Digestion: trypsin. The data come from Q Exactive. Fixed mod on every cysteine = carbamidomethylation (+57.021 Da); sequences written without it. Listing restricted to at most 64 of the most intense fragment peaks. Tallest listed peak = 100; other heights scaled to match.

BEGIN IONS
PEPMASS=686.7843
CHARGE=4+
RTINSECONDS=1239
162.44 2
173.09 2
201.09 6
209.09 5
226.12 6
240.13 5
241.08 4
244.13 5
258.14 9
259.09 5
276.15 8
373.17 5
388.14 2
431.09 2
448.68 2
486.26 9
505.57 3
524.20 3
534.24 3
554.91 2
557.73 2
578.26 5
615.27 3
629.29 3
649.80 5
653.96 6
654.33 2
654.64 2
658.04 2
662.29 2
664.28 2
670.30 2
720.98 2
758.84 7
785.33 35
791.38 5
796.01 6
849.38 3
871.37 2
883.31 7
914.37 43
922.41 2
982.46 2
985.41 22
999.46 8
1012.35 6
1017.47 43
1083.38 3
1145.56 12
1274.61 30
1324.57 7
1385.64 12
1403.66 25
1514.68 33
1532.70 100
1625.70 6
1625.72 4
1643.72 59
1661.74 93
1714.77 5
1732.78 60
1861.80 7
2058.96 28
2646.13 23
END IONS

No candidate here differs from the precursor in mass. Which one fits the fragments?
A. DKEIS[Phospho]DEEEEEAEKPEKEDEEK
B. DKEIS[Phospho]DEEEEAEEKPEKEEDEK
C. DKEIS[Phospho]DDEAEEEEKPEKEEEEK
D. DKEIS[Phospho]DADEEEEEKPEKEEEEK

C, peptide DKEIS[Phospho]DDEAEEEEKPEKEEEEK.

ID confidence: almost certain
Peak assignments: {"y2": 276.15, "y4": 534.24, "y6": 791.38, "y8": 1017.47, "y9": 1145.56, "y10": 1274.61, "y11": 1403.66, "y12": 1532.70, "y13": 1661.74, "y14": 1732.78, "y14+++": 578.26, "y15": 1861.80, "b2": 244.13, "b3": 373.17, "b4": 486.26, "b7": 883.31, "b8": 1012.35, "b9": 1083.38, "y2-H2O": 258.14, "y8-H2O": 999.46, "y10-NH3++": 629.29, "y11-H2O": 1385.64, "y12-H2O": 1514.68, "y13-H2O": 1643.72, "y14-H2O": 1714.77, "y15-H2O++": 922.41, "b2-H2O": 226.12, "b6-H3PO4": 670.30, "b7-H3PO4": 785.33, "b8-H3PO4": 914.37, "b9-H3PO4": 985.41, "b10-H3PO4++": 557.73, "p-H3PO4++++": 662.29, "internal EA-CO": 173.09, "internal EA": 201.09, "internal EE-H2O": 241.08, "internal EE": 259.09}